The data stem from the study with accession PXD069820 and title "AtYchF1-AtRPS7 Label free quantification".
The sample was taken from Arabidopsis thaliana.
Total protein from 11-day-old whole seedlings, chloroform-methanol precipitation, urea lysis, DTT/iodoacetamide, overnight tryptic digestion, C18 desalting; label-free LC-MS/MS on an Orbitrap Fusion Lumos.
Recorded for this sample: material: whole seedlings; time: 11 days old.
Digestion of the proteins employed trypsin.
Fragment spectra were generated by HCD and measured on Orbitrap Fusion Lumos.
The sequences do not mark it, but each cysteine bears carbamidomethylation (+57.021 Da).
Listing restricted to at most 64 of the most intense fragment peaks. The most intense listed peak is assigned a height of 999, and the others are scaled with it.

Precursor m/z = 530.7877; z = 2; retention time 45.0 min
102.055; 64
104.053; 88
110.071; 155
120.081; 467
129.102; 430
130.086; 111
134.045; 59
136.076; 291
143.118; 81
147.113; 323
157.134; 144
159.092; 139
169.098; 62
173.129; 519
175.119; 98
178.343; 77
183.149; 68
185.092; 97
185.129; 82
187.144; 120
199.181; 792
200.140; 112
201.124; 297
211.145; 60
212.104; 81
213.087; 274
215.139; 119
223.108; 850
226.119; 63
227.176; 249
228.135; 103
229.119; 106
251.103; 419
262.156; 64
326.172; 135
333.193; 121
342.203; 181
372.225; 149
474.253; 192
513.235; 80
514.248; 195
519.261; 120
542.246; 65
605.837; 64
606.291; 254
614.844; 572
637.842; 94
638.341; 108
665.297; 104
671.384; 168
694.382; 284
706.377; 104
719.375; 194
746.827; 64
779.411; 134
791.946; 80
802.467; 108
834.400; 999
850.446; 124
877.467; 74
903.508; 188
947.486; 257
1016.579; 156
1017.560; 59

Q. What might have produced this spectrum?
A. LLDISGWEK (very strong)

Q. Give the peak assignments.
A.
| m/z | ion |
|---|---|
| 147.113 | y1 |
| 519.261 | y4 |
| 606.291 | y5 |
| 719.375 | y6 |
| 834.400 | y7 |
| 947.486 | y8 |
| 227.176 | b2 |
| 342.203 | b3 |
| 129.102 | y1-H2O |
| 130.086 | y1-NH3 |
| 199.181 | a2 |
| 102.055 | imm. E |
| 159.092 | imm. W |

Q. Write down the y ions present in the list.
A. y1, y4, y5, y6, y7 and y8.

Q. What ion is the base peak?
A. The annotation at m/z 834.400 is y7, which stands for the last 7 residues (DISGWEK), charge 1+.